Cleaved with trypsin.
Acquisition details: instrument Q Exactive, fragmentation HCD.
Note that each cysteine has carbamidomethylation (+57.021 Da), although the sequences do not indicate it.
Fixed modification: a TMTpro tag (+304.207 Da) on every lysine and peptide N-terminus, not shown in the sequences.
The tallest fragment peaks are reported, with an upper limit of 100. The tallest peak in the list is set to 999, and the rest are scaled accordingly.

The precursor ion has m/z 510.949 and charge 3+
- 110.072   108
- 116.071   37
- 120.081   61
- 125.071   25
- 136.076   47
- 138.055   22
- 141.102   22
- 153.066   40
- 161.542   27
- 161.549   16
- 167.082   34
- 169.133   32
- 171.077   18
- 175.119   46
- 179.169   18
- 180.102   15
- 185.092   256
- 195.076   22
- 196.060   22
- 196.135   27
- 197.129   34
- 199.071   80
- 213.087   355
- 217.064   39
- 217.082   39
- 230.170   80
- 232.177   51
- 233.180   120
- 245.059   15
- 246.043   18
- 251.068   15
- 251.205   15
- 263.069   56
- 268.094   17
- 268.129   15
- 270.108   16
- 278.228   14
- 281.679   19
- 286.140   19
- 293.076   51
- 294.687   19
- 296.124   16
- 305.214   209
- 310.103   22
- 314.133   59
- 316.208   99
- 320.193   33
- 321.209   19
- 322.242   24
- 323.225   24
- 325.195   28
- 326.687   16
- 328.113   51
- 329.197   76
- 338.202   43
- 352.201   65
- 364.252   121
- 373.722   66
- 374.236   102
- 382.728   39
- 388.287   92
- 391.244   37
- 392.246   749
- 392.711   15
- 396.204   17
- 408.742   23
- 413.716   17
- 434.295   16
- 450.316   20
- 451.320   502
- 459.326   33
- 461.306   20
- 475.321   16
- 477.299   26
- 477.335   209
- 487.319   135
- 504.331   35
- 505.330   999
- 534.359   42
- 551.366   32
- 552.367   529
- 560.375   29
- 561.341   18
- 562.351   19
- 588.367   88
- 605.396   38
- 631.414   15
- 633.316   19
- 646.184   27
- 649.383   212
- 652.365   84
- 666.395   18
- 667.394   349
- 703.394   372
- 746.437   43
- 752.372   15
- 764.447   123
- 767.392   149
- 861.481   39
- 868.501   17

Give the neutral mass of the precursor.
Using (m/z − 1.00728) × 3, the mass is 1529.825 Da.

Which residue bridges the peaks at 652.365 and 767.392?
The residue matching the gap of 115.027 is aspartate (D), residue mass 115.027.

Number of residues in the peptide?
Number of residues: 8.

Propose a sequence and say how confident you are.
- SLM(ox)DPDTK [very high, 99%]

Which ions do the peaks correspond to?
- internal DP-CO, 185.092
- internal DT-H2O, 199.071
- internal DP, 213.087
- internal DT, 217.082
- internal M(ox)D, 263.069
- internal PDT-H2O, 296.124
- tag ion, 305.214
- internal PDT, 314.133
- y3-H2O 2+, 325.195
- internal DPD, 328.113
- a1, 364.252
- y4-H2O 2+, 373.722
- y4 2+, 382.728
- b1, 392.246
- y1-NH3, 434.295
- y1, 451.320
- a2, 477.335
- b2-H2O, 487.319
- b2, 505.330
- y2-H2O, 534.359
- y2, 552.367
- b3-CH4SO, 588.367
- y3-H2O, 649.383
- b3, 652.365
- y3, 667.394
- b4-CH4SO, 703.394
- y4-H2O, 746.437
- y4, 764.447
- b4, 767.392

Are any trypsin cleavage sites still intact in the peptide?
There are none.